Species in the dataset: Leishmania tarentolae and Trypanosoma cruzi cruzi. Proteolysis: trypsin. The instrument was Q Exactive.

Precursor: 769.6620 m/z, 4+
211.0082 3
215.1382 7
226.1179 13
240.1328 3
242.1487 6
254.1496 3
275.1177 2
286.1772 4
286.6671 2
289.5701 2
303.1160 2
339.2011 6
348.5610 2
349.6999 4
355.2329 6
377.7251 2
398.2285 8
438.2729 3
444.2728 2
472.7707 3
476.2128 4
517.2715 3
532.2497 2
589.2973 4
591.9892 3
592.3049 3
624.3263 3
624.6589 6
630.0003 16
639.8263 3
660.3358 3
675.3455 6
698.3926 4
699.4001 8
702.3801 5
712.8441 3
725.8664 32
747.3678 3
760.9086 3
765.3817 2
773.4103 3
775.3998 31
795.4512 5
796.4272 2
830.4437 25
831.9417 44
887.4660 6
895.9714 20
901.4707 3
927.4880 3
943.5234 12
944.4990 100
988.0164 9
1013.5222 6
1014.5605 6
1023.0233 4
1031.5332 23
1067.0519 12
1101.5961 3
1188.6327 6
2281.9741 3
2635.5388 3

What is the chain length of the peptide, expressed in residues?
Length: 29 residues.

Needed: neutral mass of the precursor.
The calculation (m/z − 1.00728) × 4 returns 3074.619 Da.

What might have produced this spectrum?
1. GALLKTDMLASSPQLVTAVFRETEAAAER (0.99)

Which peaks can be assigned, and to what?
226.1179: internal-PQ
242.1487: b3
339.2011: internal-PQL
355.2329: b4
438.2729: internal-PQLV
476.2128: internal-KTDM
517.2715: y5
630.0003: y17^3
639.8263: y11^2
675.3455: y12^2
699.4001: b7
725.8664: y13^2
747.3678: y7
775.3998: y14^2
830.4437: b8
831.9417: y15^2
887.4660: y16-17^2
895.9714: y16^2
943.5234: b9
944.4990: y17^2
988.0164: y18^2
1014.5605: b10
1023.0233: y19-17^2
1031.5332: y19^2
1067.0519: y20^2
1101.5961: b11
1188.6327: b12